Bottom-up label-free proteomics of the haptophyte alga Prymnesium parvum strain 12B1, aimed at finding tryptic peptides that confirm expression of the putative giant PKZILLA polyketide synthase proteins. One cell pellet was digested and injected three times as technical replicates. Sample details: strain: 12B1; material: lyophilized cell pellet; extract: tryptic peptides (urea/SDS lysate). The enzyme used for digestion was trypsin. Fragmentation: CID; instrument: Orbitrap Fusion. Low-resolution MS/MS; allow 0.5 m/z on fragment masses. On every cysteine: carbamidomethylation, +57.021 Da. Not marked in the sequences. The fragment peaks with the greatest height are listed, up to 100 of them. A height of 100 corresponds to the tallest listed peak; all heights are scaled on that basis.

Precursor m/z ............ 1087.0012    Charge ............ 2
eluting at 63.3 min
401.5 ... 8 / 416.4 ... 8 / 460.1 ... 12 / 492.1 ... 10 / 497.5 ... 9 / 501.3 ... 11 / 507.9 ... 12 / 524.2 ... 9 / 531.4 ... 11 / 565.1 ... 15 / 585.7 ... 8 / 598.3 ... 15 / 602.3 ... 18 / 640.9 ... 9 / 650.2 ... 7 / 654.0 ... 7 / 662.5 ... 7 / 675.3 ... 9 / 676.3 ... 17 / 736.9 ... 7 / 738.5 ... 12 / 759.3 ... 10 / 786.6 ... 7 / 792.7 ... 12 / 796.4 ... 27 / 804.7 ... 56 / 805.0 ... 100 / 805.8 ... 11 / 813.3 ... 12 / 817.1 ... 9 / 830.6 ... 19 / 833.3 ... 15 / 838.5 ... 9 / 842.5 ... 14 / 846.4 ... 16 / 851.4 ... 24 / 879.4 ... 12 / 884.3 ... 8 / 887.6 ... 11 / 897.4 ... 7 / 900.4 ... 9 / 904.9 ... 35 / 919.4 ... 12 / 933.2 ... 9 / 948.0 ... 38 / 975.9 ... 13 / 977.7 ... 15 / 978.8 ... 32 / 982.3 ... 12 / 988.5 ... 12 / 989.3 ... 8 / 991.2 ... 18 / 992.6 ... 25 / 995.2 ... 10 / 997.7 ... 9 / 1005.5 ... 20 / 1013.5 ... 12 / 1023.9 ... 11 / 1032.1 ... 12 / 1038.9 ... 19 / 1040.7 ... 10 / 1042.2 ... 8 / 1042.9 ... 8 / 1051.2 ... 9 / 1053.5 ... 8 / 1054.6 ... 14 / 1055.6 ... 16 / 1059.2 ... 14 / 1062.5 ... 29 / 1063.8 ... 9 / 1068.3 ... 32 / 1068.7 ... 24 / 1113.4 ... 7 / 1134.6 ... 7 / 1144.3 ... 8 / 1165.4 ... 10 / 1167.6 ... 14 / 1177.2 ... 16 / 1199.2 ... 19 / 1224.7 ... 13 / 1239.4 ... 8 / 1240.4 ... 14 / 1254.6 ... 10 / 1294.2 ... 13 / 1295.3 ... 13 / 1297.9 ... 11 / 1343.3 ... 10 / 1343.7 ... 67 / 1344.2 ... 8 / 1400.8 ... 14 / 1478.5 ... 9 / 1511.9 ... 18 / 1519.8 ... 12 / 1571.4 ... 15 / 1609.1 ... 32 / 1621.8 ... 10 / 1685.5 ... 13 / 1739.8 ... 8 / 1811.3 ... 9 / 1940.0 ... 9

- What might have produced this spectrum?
  DYGNDPPAPLAASSSAGPAAESK
How sure: 99%
Competing matches: none in contention

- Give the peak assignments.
  y18++ at 805.0; y15 at 1343.7; y21++ at 948.0; y10 at 904.9; y18 at 1609.1; y12 at 1062.5; b8 at 830.6; y6 at 602.3; y17 at 1511.9; b5 at 565.1; b8-NH3 at 813.3; b10 at 1040.7; b7 at 759.3; b21 at 1940.0; b19 at 1739.8; b6 at 662.5